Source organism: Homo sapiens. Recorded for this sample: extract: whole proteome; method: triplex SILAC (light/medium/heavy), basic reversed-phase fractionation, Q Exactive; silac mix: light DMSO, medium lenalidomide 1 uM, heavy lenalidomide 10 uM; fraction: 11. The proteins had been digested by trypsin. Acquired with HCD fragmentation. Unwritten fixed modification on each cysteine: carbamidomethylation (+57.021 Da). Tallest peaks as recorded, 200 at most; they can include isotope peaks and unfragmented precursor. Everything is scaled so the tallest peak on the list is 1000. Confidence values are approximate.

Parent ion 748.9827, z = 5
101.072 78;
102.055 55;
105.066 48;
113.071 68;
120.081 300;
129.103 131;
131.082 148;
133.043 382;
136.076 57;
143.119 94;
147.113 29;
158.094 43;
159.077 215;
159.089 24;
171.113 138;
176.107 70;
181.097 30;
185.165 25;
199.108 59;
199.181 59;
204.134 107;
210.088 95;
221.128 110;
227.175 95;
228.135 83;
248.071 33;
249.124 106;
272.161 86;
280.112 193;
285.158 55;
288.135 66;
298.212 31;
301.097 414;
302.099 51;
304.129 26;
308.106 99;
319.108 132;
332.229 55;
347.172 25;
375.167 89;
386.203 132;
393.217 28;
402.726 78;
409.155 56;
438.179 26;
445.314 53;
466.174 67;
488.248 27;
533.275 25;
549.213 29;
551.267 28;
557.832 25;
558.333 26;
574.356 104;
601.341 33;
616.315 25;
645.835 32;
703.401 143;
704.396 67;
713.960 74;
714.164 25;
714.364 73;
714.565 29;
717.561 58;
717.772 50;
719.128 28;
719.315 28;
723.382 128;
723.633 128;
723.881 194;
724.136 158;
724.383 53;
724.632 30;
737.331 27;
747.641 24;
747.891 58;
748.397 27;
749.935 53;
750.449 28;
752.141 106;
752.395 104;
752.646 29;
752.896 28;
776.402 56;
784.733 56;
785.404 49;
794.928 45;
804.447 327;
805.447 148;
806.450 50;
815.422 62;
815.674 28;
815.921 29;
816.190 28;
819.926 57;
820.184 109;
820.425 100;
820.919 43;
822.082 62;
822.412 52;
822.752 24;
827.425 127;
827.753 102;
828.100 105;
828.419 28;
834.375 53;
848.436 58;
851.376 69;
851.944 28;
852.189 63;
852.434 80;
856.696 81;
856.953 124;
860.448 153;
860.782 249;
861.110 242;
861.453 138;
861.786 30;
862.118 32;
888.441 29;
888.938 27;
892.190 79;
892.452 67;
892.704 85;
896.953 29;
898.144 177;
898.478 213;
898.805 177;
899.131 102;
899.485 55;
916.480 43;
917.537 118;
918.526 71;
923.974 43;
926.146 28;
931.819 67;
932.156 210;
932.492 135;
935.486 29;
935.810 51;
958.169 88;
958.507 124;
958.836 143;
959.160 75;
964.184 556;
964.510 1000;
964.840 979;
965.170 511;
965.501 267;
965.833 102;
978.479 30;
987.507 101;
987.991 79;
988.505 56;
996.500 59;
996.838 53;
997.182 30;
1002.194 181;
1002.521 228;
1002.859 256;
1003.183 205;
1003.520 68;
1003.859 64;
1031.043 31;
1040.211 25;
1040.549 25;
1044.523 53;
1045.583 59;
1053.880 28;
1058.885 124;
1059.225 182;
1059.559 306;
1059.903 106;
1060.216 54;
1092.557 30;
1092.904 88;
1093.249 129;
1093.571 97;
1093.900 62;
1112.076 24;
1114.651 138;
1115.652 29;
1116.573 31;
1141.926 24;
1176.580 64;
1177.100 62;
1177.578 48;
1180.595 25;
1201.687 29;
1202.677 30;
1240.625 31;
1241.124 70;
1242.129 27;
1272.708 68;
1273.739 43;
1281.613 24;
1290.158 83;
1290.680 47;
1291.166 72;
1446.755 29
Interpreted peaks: y1 147.113, y2 204.134, y3 332.229, y4 445.314, y5 574.356, y6 703.401, y7 804.447, y7^2 402.726, y8 917.537, y9 1045.583, y18^2 1112.076, y19^2 1176.580, y19^3 784.733, y20^2 1240.625, y20^3 827.425, y21^2 1290.158, y21^3 860.448, y22^3 898.144, y23^3 931.819, y24^3 964.184, y25^3 1002.194, y27^3 1058.885, y28^3 1092.557, b2 159.077, b3 319.108, b4 466.174, b7 737.331, b8 851.376, y1-18 129.103, b3-18 301.097, b5-18 549.213, b7-18 719.315, a2 131.082, a4 438.179, internal TGL 272.161, internal GLN 285.158, internal TGLN 386.203, internal YTK 393.217, internal CFT 409.155, immonium Q 101.072, immonium E 102.055, immonium F 120.081, immonium C(cam) 133.043, immonium Y 136.076, b3-18 isotope 302.099, y7 isotope 805.447, y7 2nd isotope 806.450, y20^3 isotope 827.753, y21^3 isotope 860.782, y21^3 2nd isotope 861.110, y22^3 isotope 898.478, y22^3 2nd isotope 898.805, y23^3 isotope 932.156, y23^3 2nd isotope 932.492, y24^3 isotope 964.510, y24^3 2nd isotope 964.840, y24^3 3rd isotope 965.170, y25^3 isotope 1002.521, y25^3 2nd isotope 1002.859, y27^3 isotope 1059.225, y27^3 2nd isotope 1059.559, y20^2 isotope 1241.124
Top hit: ASCFTGLNPTIVQEYTKREEEIEQLTEELKGK
Assignment confidence: 99%
Modifications: only the fixed ones | Calculated mass: 3739.8615 Da | Mass error: +4.2 ppm | Matched intensity: 54% | Protein: Structural maintenance of chromosomes protein 5 (SMC5, Q8IY18) | Location: 879-910